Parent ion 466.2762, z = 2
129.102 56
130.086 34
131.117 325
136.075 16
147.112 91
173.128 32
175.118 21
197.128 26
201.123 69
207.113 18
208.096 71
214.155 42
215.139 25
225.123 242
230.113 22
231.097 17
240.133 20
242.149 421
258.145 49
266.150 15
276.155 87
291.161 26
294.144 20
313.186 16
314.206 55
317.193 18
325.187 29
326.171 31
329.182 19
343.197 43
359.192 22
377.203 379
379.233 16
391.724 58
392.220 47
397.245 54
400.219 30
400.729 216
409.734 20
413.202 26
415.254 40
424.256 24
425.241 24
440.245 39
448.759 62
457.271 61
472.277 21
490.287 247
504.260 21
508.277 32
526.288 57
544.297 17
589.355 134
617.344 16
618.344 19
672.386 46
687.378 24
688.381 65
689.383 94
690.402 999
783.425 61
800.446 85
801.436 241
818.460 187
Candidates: {"IQTVITEK": "99%"}
Molecular formula: C41H74N10O14; Monoisotopic mass: 930.5386 Da; Intensity explained: 76%; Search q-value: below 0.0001; Precursor neutral mass: 930.538 Da
Ions assigned: [(690.402, "y6"), (242.149, "b2"), (377.203, "y3"), (490.287, "y4"), (225.123, "b2-NH3"), (801.436, "y7-NH3"), (400.729, "y7-H2O 2+"), (818.460, "y7"), (589.355, "y5"), (147.112, "y1"), (276.155, "y2"), (800.446, "y7-H2O"), (201.123, "int TV"), (457.271, "p-H2O 2+"), (129.102, "y1-H2O"), (314.206, "int TVI"), (258.145, "y2-H2O"), (672.386, "y6-H2O"), (343.197, "b3"), (214.155, "a2"), (415.254, "int TVIT"), (130.086, "y1-NH3"), (173.128, "int TV-CO"), (326.171, "b3-NH3"), (325.187, "b3-H2O"), (197.128, "int IT-H2O"), (215.139, "int IT"), (424.256, "b4-H2O"), (425.241, "b4-NH3"), (230.113, "int QT"), (359.192, "y3-H2O"), (472.277, "y4-H2O"), (409.734, "y7 2+"), (329.182, "int QTV"), (231.097, "int TE")]

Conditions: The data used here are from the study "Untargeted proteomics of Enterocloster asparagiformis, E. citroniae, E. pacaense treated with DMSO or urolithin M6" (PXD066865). Cleavage enzyme: trypsin. Tandem mass spectra were obtained on Orbitrap Fusion.